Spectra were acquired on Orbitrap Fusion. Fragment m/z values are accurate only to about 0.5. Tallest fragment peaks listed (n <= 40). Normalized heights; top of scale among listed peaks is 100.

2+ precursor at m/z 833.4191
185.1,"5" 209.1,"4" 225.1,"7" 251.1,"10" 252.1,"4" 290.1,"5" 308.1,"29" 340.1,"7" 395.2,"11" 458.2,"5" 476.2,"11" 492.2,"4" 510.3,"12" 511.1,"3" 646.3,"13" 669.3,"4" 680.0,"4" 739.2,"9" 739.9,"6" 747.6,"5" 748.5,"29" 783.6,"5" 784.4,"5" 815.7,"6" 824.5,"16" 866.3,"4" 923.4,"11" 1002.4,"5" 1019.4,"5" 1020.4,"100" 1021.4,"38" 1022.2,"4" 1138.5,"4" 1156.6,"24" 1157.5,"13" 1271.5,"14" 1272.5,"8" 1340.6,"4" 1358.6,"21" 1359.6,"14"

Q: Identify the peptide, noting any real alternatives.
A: VAHSDK[Label:13C(6)15N(2)]PGSTSTASFR[Label:13C(6)15N(4)]
How sure: 99%

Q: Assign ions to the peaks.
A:
y1: 185.1
b3-H2O: 290.1
b3: 308.1
b4: 395.2
b5-H2O: 492.2
b5: 510.3
b5 iso1: 511.1
b6: 646.3
y13 2+: 680.0
y14 2+: 748.5
p-H2O 2+: 824.5
y8: 866.3
y9: 923.4
y10-H2O: 1002.4
y10: 1020.4
y10 iso1: 1021.4
y11-H2O: 1138.5
y11: 1156.6
y11 iso1: 1157.5
y12: 1271.5
y12 iso1: 1272.5
y13-H2O: 1340.6
y13: 1358.6
y13 iso1: 1359.6